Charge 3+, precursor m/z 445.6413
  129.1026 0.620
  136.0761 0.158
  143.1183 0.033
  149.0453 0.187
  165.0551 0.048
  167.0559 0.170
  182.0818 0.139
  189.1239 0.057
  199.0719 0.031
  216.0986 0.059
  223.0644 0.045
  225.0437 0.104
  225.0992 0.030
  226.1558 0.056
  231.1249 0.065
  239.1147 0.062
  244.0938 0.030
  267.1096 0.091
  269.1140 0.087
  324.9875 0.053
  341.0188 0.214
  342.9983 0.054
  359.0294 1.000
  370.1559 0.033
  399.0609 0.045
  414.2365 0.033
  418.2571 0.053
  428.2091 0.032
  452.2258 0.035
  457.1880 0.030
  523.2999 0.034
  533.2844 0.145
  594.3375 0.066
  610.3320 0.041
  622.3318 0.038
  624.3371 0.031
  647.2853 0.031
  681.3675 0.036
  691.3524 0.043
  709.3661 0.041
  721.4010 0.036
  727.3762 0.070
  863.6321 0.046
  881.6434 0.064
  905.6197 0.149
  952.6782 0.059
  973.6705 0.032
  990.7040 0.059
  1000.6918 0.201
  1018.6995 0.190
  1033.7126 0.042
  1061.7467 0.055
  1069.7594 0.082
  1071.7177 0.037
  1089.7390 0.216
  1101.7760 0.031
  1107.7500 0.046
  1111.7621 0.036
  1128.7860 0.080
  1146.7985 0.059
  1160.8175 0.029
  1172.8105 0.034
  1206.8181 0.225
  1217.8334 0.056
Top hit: KHKRKKVKLAV, probable
Modifications: none; Theoretical neutral mass: 1333.9034 Da; Mass error: -1.0 ppm; Explained intensity: 12%; Backbone bonds with an ion: 6 of 10; From protein: Ubiquitin-ribosomal protein eS31 fusion protein (RPS27A, P62979); Protein positions: 92-102; Protein's organism: Homo sapiens
Ion assignments:
- 189.1239: y2+
- 1069.7594: y9+
- 1206.8181: y10+
- 905.6197: b7+
- 1033.7126: b8+
- 1146.7985: b9+
- 1217.8334: b10+
- 1128.7860: b9-H2O+

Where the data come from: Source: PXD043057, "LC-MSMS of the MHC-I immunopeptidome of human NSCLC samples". Sample from Homo sapiens. Recorded for this sample: material: lung tumor tissue; clinical group: non-small cell lung carcinoma; extract: MHC class I immunoprecipitation (W6/32), eluted peptides. Prep note: protease digestion skipped. Spectra from orbitrap.